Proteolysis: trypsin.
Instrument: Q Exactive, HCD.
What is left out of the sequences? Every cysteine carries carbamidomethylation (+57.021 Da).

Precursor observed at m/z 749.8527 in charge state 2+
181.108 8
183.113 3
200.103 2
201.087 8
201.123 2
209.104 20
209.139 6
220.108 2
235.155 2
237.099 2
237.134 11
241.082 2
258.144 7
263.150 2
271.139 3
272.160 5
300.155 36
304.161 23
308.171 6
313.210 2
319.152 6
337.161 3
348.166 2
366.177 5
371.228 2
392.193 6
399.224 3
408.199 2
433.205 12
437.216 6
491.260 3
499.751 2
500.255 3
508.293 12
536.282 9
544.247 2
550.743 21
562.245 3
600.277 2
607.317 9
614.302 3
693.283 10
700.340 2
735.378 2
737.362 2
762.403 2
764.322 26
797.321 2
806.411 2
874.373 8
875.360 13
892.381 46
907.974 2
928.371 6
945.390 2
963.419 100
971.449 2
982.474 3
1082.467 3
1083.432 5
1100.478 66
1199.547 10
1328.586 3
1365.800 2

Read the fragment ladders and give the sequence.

The precursor ion at m/z 749.8527 carries charge 2+, so its neutral mass is 1497.691 Da.

Here is the y series, read from the C-terminus and starting from water plus a proton (19.018):
y2 304.161: +285.143 = a gap that could be E + R, or V + W
y3 433.205: +129.044 = E
y4 562.245: +129.040 = E
y5 693.283: +131.038 = M
y6 764.322: +71.039 = A
y7 892.381: +128.059 = Q
y8 963.419: +71.038 = A
y9 1100.478: +137.059 = H
y10 1199.547: +99.069 = V
y11 1328.586: +129.039 = E
Beyond the last y ion, up to the whole peptide (MH+): 170.11 = a gap that could be A + V, or G + L/I

b series, N-terminal residue first, counted from a proton (1.007):
b? 300.155: +299.148 = a gap that could be L/I + W
b? 399.224: +99.069 = V
b? 536.282: +137.058 = H
b? 607.317: +71.035 = A
b? 735.378: +128.061 = Q
b? 806.411: +71.033 = A

Sequence with mass gaps: <gap 170.11>EVHAQAMEE<gap 285.143>.

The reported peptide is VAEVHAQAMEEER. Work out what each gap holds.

Gap 170.11 -> VA (170.106)
Gap 285.143 -> ER (285.144)
Whole peptide: calculated 1497.688 Da, measured 1497.691.

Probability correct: 99%
Interpreted peaks: 304.161 [y2] | 433.205 [y3] | 562.245 [y4] | 693.283 [y5] | 764.322 [y6] | 892.381 [y7] | 963.419 [y8] | 1100.478 [y9] | 550.743 [y9^2] | 1199.547 [y10] | 600.277 [y10^2] | 1328.586 [y11] | 300.155 [b3] | 399.224 [b4] | 536.282 [b5] | 607.317 [b6] | 735.378 [b7] | 806.411 [b8] | 874.373 [y7-H2O] | 875.360 [y7-NH3] | 1082.467 [y9-H2O] | 272.160 [a3] | 371.228 [a4] | 181.108 [internal HA-CO] | 200.103 [internal AQ] | 201.087 [internal AE] | 209.104 [internal HA] | 209.139 [internal VH-CO] | 237.134 [internal VH] | 271.139 [internal AQA] | 308.171 [internal VHA] | 337.161 [internal HAQ] | 348.166 [internal EVH-H2O] | 366.177 [internal EVH] | 408.199 [internal HAQA] | 437.216 [internal AEVH]